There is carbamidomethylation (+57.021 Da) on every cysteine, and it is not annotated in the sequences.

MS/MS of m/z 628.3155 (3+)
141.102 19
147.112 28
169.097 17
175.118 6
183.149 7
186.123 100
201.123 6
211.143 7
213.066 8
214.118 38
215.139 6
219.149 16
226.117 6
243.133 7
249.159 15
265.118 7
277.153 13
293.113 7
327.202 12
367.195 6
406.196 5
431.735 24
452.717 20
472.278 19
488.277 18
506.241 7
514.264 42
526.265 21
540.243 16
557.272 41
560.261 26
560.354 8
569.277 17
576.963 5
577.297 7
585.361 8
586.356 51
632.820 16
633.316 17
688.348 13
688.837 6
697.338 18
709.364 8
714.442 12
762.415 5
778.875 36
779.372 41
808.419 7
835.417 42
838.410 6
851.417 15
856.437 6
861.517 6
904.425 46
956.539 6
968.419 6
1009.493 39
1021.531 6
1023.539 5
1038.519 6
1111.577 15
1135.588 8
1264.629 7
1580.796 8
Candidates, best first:
* NVIYEENCFKPQTIK: very high
Formula: C84H131N21O26S | Calculated mass: 1881.9295 Da | Explained intensity: 42% | Bonds covered: 9 of 14 | Source protein: ERO1-like protein alpha (ERO1A, Q96HE7) | Position in protein: 201-215 | Order taken from the database: N1-V2, N7-C8, P11-I14
Identified fragments: 147.112 is y1, 186.123 is a2, 214.118 is b2, 327.202 is b3, 406.196 is IYE internal, 472.278 is y4-17, 586.356 is y5, 632.820 is y10^2, 633.316 is y10^2 13C, 697.338 is y11^2, 714.442 is y6, 778.875 is y12^2, 779.372 is y12^2 13C, 835.417 is y13^2, 861.517 is y7, 1135.588 is y9, 1264.629 is y10

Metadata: Biological source: Homo sapiens. Conditions of this sample: strain: NB4; material: cells; medium: RPMI-1640; method: label-free nanoLC-MS/MS, Q Exactive, Top10 HCD. Fragmentation type: HCD.